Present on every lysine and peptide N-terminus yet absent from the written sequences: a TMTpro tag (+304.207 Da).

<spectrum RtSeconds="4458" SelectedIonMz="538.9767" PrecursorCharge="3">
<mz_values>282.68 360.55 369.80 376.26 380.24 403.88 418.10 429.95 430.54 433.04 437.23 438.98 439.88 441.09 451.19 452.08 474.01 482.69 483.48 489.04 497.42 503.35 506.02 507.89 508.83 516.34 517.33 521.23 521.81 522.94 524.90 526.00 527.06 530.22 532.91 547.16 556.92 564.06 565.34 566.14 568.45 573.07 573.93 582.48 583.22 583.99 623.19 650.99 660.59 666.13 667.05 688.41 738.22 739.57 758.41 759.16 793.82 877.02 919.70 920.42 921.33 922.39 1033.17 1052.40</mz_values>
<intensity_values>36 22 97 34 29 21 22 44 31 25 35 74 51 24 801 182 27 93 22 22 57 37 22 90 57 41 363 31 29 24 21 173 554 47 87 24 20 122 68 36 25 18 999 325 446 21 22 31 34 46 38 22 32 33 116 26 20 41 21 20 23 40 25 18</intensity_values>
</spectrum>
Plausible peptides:
#1 IENSESSLK	0.98
PTMs: only the fixed ones
Formula: C57[13C]14H121N13[15N]4O24
Monoisotopic mass: 1613.9121 Da
Explained intensity: 54%
Cleavages seen: 5 of 8
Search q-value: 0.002
Residues the ladder does not order: E2-E5
Identified fragments: 369.80 = y4++ | 418.10 = b1 | 451.19 = y1 | 452.08 = y1 isotope | 482.69 = b6++ | 517.33 = b7-H2O++ | 532.91 = precursor-H2O+++ | 564.06 = y2 | 573.93 = b8-H2O++ | 583.22 = b8++ | 738.22 = y4

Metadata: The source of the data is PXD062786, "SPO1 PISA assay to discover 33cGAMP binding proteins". The sample was sourced from Bacillus phage SPO1. Experimental condition: material: phage-infected cell lysate; extract: soluble protein after heat treatment (PISA); multiplexed conditions: buffer control, 3′3′-cGAMP 200 µM, 3′3′-cGG 200 µM; heat gradient 48–58 °C. The protease here was trypsin. Instrument and fragmentation method: Orbitrap Eclipse, CID. The fragment scans are low resolution (about ±0.5 m/z).